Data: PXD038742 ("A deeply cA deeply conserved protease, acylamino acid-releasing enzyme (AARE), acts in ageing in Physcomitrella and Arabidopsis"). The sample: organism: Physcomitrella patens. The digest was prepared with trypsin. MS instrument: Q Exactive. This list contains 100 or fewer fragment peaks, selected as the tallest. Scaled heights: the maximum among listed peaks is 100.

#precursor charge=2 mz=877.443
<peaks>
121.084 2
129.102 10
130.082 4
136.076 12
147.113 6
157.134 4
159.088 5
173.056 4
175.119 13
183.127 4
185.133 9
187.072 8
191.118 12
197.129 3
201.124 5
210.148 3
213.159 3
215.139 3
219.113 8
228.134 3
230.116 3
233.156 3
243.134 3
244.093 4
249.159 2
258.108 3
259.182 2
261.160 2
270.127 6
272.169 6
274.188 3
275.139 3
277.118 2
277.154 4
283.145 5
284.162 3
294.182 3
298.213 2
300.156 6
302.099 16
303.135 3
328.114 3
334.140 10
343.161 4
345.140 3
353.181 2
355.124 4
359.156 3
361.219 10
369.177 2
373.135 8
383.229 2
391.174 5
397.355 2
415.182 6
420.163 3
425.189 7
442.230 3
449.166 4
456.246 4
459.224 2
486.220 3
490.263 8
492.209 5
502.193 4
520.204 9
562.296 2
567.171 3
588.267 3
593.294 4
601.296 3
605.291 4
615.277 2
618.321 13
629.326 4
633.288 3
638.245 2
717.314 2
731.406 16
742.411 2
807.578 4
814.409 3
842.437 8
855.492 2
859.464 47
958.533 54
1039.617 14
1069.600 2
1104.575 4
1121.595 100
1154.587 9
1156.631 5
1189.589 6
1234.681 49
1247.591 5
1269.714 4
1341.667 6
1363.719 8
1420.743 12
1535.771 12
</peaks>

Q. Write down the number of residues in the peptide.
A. Number of residues: 15.

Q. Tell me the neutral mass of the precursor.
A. It comes to 1752.871 Da, via (m/z − 1.00728) × 2.

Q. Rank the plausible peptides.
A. FADGEIYVQLQESVR (0.99)

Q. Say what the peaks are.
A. 136.076 -> Y immonium, 173.056 -> internal-DG, 175.119 -> y1, 187.072 -> internal-AD, 191.118 -> a2, 215.139 -> internal-EI-28, 219.113 -> b2, 228.134 -> internal-VQ, 243.134 -> internal-EI, 244.093 -> internal-ADG, 249.159 -> internal-IY-28, 258.108 -> internal-QE, 274.188 -> y2, 277.154 -> internal-IY, 300.156 -> internal-GEI, 302.099 -> internal-DGE, 334.140 -> b3, 345.140 -> internal-QES, 361.219 -> y3, 373.135 -> internal-ADGE, 415.182 -> internal-DGEI, 490.263 -> y4, 492.209 -> a5, 502.193 -> b5-18, 520.204 -> b5, 601.296 -> y5-17, 605.291 -> a6, 615.277 -> b6-18, 618.321 -> y5, 633.288 -> b6, 731.406 -> y6, 842.437 -> y7-17, 859.464 -> y7, 958.533 -> y8, 1104.575 -> y9-17, 1121.595 -> y9, 1234.681 -> y10, 1247.591 -> b11-17, 1363.719 -> y11, 1420.743 -> y12, 1535.771 -> y13